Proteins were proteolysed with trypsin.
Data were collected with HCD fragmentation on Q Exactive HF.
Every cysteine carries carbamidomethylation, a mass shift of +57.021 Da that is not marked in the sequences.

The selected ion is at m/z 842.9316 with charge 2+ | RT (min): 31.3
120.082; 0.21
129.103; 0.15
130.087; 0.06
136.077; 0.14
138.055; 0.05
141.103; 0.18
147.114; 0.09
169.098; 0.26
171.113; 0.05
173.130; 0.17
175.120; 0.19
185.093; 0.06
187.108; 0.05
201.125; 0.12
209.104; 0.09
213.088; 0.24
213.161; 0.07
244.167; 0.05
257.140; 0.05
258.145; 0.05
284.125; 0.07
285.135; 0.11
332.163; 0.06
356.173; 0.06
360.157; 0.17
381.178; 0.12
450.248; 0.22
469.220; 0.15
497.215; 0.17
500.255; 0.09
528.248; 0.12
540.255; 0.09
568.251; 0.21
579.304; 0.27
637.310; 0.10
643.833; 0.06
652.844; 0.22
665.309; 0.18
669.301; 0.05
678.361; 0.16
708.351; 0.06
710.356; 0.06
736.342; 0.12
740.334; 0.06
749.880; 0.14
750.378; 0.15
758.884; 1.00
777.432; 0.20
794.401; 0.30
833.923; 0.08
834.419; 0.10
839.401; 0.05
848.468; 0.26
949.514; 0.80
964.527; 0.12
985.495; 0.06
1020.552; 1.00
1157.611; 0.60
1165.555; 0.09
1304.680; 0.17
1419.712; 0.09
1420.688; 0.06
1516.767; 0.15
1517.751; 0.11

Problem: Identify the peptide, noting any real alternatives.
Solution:
1. PAPDFHATAVVEGAFR, probability 0.99

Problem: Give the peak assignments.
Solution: [(120.08, "F immonium"), (141.10, "a2"), (169.10, "b2"), (171.11, "int(AV)"), (175.12, "y1"), (185.09, "int(PD-CO)"), (209.10, "int(HA)"), (213.09, "int(PD)"), (257.14, "int(FH-CO)"), (284.13, "int(APD)"), (285.14, "int(FH)"), (356.17, "int(FHA)"), (360.16, "int(PDF)"), (381.18, "b4"), (450.25, "y4"), (497.22, "int(PDFH)"), (500.26, "a5"), (528.25, "b5"), (568.25, "int(PDFHA)"), (579.30, "y11^2"), (637.31, "a6"), (643.83, "y12-H2O^2"), (652.84, "y12^2"), (665.31, "b6"), (669.30, "int(PDFHAT)"), (678.36, "y6"), (708.35, "a7"), (710.36, "y13^2"), (736.34, "b7"), (749.88, "y14-H2O^2"), (750.38, "y14-NH3^2"), (758.88, "y14^2"), (777.43, "y7"), (794.40, "y15^2"), (833.92, "precursor-H2O^2"), (834.42, "precursor-NH3^2"), (848.47, "y8"), (949.51, "y9"), (1020.55, "y10"), (1157.61, "y11"), (1304.68, "y12"), (1419.71, "y13"), (1516.77, "y14")]